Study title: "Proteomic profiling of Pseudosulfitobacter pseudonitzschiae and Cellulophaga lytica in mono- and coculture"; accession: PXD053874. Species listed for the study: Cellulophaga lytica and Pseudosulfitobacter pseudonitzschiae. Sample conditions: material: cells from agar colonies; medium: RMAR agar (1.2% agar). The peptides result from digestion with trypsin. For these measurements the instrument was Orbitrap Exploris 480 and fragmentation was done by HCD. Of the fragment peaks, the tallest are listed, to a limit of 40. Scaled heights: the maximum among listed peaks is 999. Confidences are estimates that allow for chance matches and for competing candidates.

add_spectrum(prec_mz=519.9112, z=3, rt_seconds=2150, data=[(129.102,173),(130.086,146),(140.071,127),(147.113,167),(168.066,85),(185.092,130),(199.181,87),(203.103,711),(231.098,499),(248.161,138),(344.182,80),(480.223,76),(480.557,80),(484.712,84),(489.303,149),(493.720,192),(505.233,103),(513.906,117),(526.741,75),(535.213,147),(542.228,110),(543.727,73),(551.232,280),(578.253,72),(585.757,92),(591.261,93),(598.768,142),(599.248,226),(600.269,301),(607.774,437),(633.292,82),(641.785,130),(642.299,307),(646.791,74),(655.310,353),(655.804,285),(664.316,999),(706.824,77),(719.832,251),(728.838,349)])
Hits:
  TELIDAMAADAGITK, carrying a calcium ion in place of two protons (+37.947 Da) at an undetermined site, probable
From protein: Histone family protein DNA-binding protein (Celly_3180, F0REI2)
Location: 4-18
Protein's organism: Cellulophaga lytica
Annotated peaks: 147.113 [y1], 248.161 [y2], 489.303 [y5], 551.232 [y11++], 607.774 [y12++], 664.316 [y13++], 728.838 [y14++], 231.098 [b2], 344.182 [b3], 129.102 [y1-H2O], 130.086 [y1-NH3], 542.228 [y11-H2O++], 598.768 [y12-H2O++], 655.310 [y13-H2O++], 655.804 [y13-NH3++], 719.832 [y14-H2O++], 203.103 [a2], 513.906 [precursor-H2O+++]